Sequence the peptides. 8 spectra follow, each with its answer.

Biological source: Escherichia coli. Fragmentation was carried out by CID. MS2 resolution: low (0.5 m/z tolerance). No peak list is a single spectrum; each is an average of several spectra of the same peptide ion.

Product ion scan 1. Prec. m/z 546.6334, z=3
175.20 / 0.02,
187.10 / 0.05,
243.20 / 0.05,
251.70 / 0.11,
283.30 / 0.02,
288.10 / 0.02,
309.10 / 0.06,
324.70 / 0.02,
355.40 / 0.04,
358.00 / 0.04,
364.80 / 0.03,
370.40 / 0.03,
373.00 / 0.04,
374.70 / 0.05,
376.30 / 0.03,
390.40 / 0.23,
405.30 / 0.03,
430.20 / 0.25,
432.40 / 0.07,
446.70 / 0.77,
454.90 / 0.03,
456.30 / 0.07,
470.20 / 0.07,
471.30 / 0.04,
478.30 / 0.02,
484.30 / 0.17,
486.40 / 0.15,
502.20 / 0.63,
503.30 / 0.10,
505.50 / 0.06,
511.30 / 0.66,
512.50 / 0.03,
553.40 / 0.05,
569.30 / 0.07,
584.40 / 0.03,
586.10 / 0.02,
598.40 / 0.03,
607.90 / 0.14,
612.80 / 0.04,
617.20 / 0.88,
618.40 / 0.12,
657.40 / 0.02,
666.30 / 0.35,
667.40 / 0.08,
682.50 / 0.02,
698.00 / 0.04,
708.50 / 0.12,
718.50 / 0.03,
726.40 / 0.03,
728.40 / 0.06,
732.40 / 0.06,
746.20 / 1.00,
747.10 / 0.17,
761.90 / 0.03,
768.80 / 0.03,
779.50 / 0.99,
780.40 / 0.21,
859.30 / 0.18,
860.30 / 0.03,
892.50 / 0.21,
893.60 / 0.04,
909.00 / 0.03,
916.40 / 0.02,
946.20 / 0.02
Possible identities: {"DARPLLLIEDPETR": 0.99}
Ion assignments:
| m/z | ion |
|---|---|
| 187.10 | b2 |
| 251.70 | y4++ |
| 309.10 | y5++ |
| 390.40 | b7++ |
| 430.20 | y7++ |
| 446.70 | b8++ |
| 502.20 | y4 |
| 503.30 | y4 iso1 |
| 511.30 | b9++ |
| 617.20 | y5 |
| 666.30 | b6 |
| 667.40 | b6 iso1 |
| 726.40 | y12++ |
| 732.40 | b13++ |
| 746.20 | y6 |
| 747.10 | y6 iso1 |
| 761.90 | y13++ |
| 779.50 | b7 |
| 780.40 | b7 iso1 |
| 859.30 | y7 |
| 860.30 | y7 iso1 |
| 892.50 | b8 |
| 893.60 | b8 iso1 |

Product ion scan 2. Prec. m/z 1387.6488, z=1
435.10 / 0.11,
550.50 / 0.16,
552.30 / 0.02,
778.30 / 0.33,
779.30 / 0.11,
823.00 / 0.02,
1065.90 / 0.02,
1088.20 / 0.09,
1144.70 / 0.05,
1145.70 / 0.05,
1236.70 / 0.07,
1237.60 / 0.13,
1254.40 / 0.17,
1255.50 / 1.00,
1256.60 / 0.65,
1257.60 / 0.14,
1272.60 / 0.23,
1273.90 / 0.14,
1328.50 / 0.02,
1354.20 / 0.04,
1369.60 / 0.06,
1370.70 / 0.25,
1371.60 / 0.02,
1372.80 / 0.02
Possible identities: {"DQGPPDLDDIFR": 0.90}
Ion assignments:
| m/z | ion |
|---|---|
| 435.10 | y3 |
| 550.50 | y4 |
| 778.30 | y6 |
| 779.30 | y6 iso1 |
| 1254.40 | y11-H2O |
| 1255.50 | y11-NH3 |
| 1256.60 | y11-NH3 iso1 |
| 1272.60 | y11 |
| 1369.60 | prec-H2O |
| 1370.70 | prec-NH3 |

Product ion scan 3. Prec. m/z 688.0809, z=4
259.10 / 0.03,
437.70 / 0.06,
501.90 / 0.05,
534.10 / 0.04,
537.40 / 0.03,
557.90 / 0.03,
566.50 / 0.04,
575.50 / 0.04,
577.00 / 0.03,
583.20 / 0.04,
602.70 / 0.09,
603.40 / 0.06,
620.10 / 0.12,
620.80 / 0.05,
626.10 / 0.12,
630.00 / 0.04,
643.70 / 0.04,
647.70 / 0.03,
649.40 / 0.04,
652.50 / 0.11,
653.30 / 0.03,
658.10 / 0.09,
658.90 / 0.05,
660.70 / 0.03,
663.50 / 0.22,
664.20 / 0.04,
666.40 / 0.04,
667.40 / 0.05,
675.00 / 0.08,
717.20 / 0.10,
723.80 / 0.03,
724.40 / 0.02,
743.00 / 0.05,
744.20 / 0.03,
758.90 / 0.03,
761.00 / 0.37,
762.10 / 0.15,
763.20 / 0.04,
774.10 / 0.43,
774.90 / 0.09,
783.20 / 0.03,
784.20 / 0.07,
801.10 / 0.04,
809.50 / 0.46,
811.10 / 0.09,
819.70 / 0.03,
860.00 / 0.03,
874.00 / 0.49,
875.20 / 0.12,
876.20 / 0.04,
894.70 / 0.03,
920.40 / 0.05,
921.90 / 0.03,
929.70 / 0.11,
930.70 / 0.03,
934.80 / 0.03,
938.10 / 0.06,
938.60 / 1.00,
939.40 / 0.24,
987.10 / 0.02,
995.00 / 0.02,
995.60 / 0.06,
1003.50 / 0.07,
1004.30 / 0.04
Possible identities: {"C[Carbamidomethyl]VAMEGLIEEANEVIESTEKNEVR": 0.90}
Ion assignments:
| m/z | ion |
|---|---|
| 602.70 | y10++ |
| 626.10 | y16+++ |
| 630.00 | b6-H2O |
| 652.50 | y11++ |
| 663.50 | y17+++ |
| 717.20 | y12++ |
| 761.00 | b7 |
| 762.10 | b7 iso1 |
| 774.10 | y6 |
| 774.90 | y6 iso1 |
| 809.50 | y14++ |
| 874.00 | y15++ or b8 |
| 938.60 | y16++ |

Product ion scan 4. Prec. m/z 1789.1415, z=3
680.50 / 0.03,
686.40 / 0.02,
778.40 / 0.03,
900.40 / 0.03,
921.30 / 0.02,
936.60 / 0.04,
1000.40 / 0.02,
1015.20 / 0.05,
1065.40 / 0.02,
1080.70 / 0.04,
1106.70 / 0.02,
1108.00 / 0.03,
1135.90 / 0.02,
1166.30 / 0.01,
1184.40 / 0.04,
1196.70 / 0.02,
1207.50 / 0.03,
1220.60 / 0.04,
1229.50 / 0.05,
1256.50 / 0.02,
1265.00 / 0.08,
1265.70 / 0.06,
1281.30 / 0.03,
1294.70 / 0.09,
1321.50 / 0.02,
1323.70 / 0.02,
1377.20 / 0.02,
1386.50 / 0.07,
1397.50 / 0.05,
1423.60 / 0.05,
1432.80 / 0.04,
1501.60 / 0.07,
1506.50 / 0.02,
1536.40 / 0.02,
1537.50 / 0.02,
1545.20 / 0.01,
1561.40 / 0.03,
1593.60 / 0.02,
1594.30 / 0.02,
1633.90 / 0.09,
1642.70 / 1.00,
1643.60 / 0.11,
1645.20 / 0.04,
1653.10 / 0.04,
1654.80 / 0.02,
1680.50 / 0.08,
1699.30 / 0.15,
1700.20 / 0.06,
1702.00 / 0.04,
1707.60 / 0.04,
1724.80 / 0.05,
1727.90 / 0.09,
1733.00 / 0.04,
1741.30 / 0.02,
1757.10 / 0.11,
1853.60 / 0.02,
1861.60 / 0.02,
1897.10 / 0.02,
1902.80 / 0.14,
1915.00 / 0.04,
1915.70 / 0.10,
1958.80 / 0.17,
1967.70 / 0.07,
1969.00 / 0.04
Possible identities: {"AINWNDADQGVTFEYEDIPADMVELANEWHQNLIESAAEASEELMEK": 0.98}
Ion assignments:
| m/z | ion |
|---|---|
| 778.40 | y6 |
| 900.40 | b8 |
| 936.60 | y8 |
| 1015.20 | y18++ |
| 1184.40 | b11 |
| 1207.50 | y11 |
| 1294.70 | y12 |
| 1386.50 | y24++ |
| 1423.60 | y13 |
| 1432.80 | b13 |
| 1594.30 | y28++ |
| 1633.90 | y29-H2O++ |
| 1642.70 | y29++ |
| 1699.30 | y30++ |
| 1724.80 | b15 |
| 1727.90 | y45+++ |
| 1757.10 | y31++ |
| 1902.80 | y33++ |
| 1915.70 | b33++ |
| 1958.80 | y34-H2O++ or y34-NH3++ |
| 1967.70 | y34++ |
| 1969.00 | b17 |

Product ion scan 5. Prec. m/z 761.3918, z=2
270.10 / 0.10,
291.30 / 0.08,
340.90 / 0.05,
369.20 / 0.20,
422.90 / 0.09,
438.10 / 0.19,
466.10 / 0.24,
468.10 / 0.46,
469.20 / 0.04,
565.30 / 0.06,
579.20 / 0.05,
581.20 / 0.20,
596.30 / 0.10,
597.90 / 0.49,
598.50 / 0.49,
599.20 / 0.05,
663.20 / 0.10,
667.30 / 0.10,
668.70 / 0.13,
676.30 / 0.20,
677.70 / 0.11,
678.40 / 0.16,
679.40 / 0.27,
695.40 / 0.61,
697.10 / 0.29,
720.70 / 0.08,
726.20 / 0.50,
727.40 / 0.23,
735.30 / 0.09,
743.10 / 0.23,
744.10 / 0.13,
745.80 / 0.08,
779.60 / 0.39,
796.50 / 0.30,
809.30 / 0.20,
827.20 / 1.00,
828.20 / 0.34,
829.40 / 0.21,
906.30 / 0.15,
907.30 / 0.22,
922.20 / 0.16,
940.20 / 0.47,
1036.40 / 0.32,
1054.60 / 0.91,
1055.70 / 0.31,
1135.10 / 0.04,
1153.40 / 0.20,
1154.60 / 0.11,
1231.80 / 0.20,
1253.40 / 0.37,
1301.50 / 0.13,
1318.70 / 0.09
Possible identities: {"GIVVVNLTQC[Carbamidomethyl]M[Oxidation]SGK": 0.99}
Ion assignments:
| m/z | ion |
|---|---|
| 270.10 | b3 |
| 291.30 | y3 |
| 369.20 | b4 |
| 438.10 | y4 |
| 468.10 | b5 |
| 469.20 | b5 iso1 |
| 565.30 | b6-NH3 |
| 581.20 | y5-NH3 |
| 597.90 | y5 |
| 667.30 | y12-H2O++ or a7 |
| 676.30 | y12++ |
| 678.40 | b7-NH3 |
| 695.40 | b7 |
| 726.20 | y6 |
| 796.50 | b8 |
| 809.30 | y7-H2O |
| 827.20 | y7 |
| 828.20 | y7 iso1 |
| 907.30 | b9-NH3 |
| 940.20 | y8 |
| 1054.60 | y9 |
| 1055.70 | y9 iso1 |
| 1153.40 | y10 |
| 1154.60 | y10 iso1 |
| 1301.50 | b12-NH3 |
| 1318.70 | b12 |

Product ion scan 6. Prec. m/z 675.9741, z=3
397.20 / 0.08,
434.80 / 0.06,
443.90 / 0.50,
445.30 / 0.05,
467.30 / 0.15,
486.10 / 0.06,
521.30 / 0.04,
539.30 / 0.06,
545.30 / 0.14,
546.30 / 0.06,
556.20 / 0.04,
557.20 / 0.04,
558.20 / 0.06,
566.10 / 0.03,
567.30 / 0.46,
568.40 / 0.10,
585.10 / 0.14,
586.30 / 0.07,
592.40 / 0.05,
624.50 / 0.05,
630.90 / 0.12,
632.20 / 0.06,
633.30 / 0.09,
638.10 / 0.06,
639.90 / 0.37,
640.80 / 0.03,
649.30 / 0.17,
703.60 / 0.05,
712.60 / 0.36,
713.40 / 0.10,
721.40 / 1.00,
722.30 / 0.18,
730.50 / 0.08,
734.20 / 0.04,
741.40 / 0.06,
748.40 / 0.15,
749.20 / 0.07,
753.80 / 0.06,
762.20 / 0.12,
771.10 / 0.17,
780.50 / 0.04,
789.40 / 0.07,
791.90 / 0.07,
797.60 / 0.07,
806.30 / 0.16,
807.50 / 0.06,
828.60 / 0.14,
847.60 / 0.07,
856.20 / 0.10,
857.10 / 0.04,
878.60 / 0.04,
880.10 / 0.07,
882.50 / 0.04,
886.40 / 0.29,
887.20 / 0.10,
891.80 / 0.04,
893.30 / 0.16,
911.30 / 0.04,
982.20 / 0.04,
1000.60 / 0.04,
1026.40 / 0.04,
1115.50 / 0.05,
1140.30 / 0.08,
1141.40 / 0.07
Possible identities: {"EWVAVYYDNPDETPAEK": 0.99}
Ion assignments:
| m/z | ion |
|---|---|
| 397.20 | b3-H2O |
| 443.90 | y8++ |
| 486.10 | b4 |
| 545.30 | y5 |
| 546.30 | y5 iso1 |
| 558.20 | y10++ |
| 567.30 | b5-H2O |
| 568.40 | b5-H2O iso1 |
| 585.10 | b5 |
| 630.90 | y11-H2O++ |
| 639.90 | y11++ |
| 721.40 | y12++ |
| 741.40 | b12++ |
| 748.40 | b6 |
| 771.10 | y13++ |
| 789.40 | y7 |
| 791.90 | b13++ |
| 806.30 | y14++ |
| 856.20 | y15++ |
| 886.40 | y8 |
| 893.30 | b7-H2O |
| 911.30 | b7 |
| 1026.40 | b8 |
| 1115.50 | y10 |
| 1140.30 | b9 |
| 1141.40 | b9 iso1 |

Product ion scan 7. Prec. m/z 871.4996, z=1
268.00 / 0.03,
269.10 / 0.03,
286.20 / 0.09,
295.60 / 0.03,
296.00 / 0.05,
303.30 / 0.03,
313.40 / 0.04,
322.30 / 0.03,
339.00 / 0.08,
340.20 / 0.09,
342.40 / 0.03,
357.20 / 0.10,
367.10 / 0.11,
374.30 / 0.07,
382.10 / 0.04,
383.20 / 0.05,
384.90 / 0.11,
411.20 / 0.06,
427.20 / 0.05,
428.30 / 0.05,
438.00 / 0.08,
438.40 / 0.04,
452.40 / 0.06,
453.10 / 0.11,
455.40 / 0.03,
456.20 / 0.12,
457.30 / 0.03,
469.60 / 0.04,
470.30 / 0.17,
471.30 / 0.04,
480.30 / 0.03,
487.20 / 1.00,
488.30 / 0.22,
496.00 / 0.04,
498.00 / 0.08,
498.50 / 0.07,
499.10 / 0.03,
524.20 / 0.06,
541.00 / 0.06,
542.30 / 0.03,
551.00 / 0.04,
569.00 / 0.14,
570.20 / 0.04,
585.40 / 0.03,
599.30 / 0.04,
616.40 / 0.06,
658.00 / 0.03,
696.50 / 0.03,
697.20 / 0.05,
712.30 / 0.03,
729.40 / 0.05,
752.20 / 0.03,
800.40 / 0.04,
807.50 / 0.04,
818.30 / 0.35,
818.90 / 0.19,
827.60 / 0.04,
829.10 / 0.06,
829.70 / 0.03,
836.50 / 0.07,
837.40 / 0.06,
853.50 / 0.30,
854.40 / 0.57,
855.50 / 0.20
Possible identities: {"AAIELAQR": 0.99}
Ion assignments:
| m/z | ion |
|---|---|
| 367.10 | b4-H2O |
| 384.90 | b4 |
| 487.20 | y4 |
| 488.30 | y4 iso1 |
| 569.00 | b6 |
| 853.50 | prec-H2O |
| 854.40 | prec-NH3 |

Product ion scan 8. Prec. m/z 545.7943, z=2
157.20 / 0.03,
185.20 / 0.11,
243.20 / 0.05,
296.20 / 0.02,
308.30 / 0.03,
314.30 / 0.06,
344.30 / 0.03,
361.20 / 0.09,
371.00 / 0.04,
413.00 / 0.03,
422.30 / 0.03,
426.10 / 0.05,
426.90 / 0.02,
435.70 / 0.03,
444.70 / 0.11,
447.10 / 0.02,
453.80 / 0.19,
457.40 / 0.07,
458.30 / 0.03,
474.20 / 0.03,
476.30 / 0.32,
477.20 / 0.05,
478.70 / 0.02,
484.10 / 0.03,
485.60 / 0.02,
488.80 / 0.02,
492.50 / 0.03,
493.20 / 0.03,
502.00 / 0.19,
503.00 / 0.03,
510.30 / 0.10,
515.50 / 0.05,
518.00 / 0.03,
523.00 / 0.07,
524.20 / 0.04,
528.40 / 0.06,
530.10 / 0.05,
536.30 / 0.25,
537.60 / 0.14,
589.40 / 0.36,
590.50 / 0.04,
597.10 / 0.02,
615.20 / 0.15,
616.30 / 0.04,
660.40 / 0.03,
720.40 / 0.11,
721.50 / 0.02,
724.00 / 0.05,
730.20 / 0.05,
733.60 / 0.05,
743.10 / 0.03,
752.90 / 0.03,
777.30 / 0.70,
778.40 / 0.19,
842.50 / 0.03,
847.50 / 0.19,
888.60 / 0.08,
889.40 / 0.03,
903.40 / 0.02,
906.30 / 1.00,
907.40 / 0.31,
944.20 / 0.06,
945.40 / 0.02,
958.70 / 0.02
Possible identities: {"ALEGMLDTLK": 0.99}
Ion assignments:
| m/z | ion |
|---|---|
| 157.20 | a2 |
| 185.20 | b2 |
| 243.20 | y2-NH3 |
| 296.20 | b3-H2O |
| 314.30 | b3 |
| 361.20 | y3 |
| 444.70 | y8-H2O++ |
| 453.80 | y8++ |
| 476.30 | y4 |
| 477.20 | y4 iso1 |
| 484.10 | b5-H2O |
| 502.00 | b5 |
| 503.00 | b5 iso1 |
| 510.30 | y9++ |
| 537.60 | prec-NH3++ |
| 589.40 | y5 |
| 590.50 | y5 iso1 |
| 615.20 | b6 |
| 616.30 | b6 iso1 |
| 720.40 | y6 |
| 721.50 | y6 iso1 |
| 730.20 | b7 |
| 777.30 | y7 |
| 778.40 | y7 iso1 |
| 906.30 | y8 |
| 907.40 | y8 iso1 |